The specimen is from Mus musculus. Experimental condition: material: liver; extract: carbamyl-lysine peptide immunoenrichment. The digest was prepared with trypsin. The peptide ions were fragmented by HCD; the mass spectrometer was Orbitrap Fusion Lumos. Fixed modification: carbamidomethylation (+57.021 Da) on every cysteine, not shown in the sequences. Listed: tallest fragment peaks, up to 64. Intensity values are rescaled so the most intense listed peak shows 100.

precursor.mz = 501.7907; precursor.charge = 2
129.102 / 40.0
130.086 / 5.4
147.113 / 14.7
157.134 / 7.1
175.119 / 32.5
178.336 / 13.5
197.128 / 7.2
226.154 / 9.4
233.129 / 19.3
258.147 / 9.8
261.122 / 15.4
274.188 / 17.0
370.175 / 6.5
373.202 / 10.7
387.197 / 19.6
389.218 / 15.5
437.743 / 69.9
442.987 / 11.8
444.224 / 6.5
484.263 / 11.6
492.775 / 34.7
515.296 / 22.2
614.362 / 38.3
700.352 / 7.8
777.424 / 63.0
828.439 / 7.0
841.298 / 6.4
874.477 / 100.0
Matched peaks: 175.12 y1+; 226.15 b2+; 233.13 int. PY-CO; 261.12 int. PY; 370.18 y3-NH3+; 387.20 y3+; 389.22 b3+; 437.74 y7++; 515.30 y4+; 614.36 y5+; 777.42 y6+; 874.48 y7+
Proposed sequence: KPYVKPDR, 0.99
Mods: none
Mass error: +1.0 ppm
Share of listed intensity explained: 66%
Backbone bonds with an ion: 6 of 7
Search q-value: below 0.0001